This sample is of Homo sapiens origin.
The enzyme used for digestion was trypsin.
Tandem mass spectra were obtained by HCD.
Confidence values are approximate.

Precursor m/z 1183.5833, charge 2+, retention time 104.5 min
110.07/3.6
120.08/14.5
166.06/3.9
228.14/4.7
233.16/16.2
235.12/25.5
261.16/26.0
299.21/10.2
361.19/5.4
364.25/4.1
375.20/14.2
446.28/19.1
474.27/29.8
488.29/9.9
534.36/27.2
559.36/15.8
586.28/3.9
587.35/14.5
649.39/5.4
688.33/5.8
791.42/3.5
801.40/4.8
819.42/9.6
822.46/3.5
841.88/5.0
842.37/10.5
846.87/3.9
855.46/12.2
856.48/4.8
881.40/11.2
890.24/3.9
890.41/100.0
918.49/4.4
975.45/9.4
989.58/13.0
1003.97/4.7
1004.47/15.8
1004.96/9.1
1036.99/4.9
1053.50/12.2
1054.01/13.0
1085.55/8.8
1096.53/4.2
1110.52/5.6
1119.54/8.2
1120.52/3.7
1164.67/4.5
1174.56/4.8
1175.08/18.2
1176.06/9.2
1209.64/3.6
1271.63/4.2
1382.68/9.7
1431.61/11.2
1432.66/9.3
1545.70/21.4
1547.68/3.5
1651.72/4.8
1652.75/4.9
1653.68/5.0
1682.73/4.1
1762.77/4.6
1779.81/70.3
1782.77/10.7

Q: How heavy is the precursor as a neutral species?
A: Subtract 1.00728 from the m/z and multiply the result by 2: 2365.152 Da.

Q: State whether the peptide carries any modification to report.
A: Yes - carbamidomethylation on C10.

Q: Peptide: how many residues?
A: Number of residues: 20.

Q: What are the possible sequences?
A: IFVGGIPHNC[+57.0215]GETELREYFK
Est. probability: 99%

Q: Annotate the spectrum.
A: 890.41: y14++; 1779.81: y14+; 474.27: b5+; 261.16: b2+; 235.12: PH internal; 1545.70: y12+; 446.28: a5+; 1175.08: prec-NH3++; 233.16: a2+; 559.36: a6+; 587.35: b6+; 120.08: Imm-F; 855.46: y6+; 1053.50: y18++; 881.40: y14-H2O++; 1382.68: b13+; 975.45: y16++; 1085.55: y8+; 1110.52: b19++; 361.19: FVGG internal; 841.88: y13++; 1036.99: b18++; 1174.56: prec-H2O++; 228.14: GGI internal; 1003.97: y17++; 1762.77: y14-NH3+; 918.49: b9-NH3+; 1271.63: y10+; 586.28: y4+; 110.07: Imm-H

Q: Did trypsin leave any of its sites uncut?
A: No cut occurred after R16, so the count is 1.

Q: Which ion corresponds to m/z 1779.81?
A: The ion at m/z 1779.81 is y14+, corresponding to the last 14 residues (PHNCGETELREYFK), charge 1+.

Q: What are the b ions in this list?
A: b2, b5, b6, b13, b18 and b19.

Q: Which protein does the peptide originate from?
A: DAZ-associated protein 1 (DAZAP1, Q96EP5), residues 115 to 134.